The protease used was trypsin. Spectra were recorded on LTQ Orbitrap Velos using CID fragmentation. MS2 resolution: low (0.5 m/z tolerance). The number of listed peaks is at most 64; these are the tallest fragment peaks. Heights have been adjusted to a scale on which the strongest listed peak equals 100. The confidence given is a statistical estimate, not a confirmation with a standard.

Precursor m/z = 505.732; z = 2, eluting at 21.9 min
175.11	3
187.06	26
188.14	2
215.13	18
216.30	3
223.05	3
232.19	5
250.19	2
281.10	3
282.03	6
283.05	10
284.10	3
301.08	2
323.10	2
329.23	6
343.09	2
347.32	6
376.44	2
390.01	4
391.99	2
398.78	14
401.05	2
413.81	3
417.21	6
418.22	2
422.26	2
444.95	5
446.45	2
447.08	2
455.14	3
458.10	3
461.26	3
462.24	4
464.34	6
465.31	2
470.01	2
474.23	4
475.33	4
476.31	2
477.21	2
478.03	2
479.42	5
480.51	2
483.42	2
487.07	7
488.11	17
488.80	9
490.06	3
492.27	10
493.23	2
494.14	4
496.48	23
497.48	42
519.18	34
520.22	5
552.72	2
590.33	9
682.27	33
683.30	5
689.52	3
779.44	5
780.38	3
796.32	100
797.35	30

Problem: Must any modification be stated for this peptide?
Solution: Nope.

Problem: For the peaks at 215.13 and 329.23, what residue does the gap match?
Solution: The gap amounts to 114.10; the matching residue is asparagine (N) at residue mass 114.04.

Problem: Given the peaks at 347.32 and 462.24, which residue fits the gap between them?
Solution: Spacing 114.92 -> aspartate (D), residue mass 115.03.

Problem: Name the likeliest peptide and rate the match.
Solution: TLNYGDDGR
Probability: 0.99

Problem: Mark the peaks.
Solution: 175.11 -> y(1) +R | 232.19 -> y(2) +G | 347.32 -> y(3) +D | 462.24 -> y(4) +D | 519.18 -> y(5) +G | 682.27 -> y(6) +Y | 796.32 -> y(7) +N | 398.78 -> y(7)^2+ | 215.13 -> b(2) +TL | 329.23 -> b(3) +N | 492.27 -> b(4) +Y | 779.44 -> b(7) +GDD | 474.23 -> b(4)-H2O | 475.33 -> b(4)-NH3 | 187.06 -> a(2) | 496.48 -> parent-H2O^2+ | 476.31 -> b(4)-NH3 isotope | 493.23 -> b(4) isotope | 520.22 -> y(5) isotope | 683.30 -> y(6) isotope | 780.38 -> b(7) isotope | 797.35 -> y(7) isotope

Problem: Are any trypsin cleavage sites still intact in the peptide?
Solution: There are none.

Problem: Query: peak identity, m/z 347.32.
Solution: The m/z 347.32 peak is y(3), meaning the last 3 residues (DGR), charge 1+.